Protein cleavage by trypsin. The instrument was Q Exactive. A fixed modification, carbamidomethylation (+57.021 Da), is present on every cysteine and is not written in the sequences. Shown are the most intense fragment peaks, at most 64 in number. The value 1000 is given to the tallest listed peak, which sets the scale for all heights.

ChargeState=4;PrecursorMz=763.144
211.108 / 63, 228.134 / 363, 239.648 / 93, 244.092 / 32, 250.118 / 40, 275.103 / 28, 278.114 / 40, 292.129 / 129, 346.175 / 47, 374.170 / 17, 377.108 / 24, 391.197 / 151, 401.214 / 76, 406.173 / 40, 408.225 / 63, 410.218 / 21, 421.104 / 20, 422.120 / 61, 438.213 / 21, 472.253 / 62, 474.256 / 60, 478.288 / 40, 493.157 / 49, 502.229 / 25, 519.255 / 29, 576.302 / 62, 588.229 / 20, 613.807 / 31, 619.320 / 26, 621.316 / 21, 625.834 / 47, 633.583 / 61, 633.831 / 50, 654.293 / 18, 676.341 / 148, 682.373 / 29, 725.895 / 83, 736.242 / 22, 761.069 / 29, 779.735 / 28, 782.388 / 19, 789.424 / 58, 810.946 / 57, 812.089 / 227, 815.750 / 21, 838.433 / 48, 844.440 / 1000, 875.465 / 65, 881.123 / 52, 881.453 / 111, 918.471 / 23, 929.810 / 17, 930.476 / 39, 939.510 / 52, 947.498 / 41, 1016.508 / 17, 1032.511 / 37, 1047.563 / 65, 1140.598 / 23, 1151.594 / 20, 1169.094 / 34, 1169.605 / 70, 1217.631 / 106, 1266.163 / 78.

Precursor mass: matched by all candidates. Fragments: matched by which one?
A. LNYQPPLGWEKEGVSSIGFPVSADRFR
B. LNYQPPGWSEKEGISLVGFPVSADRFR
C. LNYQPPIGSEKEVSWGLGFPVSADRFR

Which one? B, LNYQPPGWSEKEGISLVGFPVSADRFR. Matches (b and y ions) = 15 for A, 23 for B and 15 for C.

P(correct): 99%
Annotation:
844.440,y23^3
228.134,b2
812.089,y22^3
391.197,b3
292.129,internal YQ
1217.631,y22^2
239.648,y3^2
725.895,y13^2
1266.163,y23^2
1169.605,y21^2+i
1047.563,y19^2
875.465,y16^2
211.108,b2-17
576.302,y10^2
474.256,y8^2
810.946,y15^2
939.510,y17^2
625.834,y11^2
947.498,y8
406.173,internal NYQ
250.118,internal NY-28
278.114,internal NY
478.288,y3
930.476,y8-17
1169.094,y21^2
682.373,y12^2
519.255,b4
779.735,y21^3
502.229,b4-17
1140.598,y20^2
438.213,internal PPGW
1151.594,y10
374.170,b3-17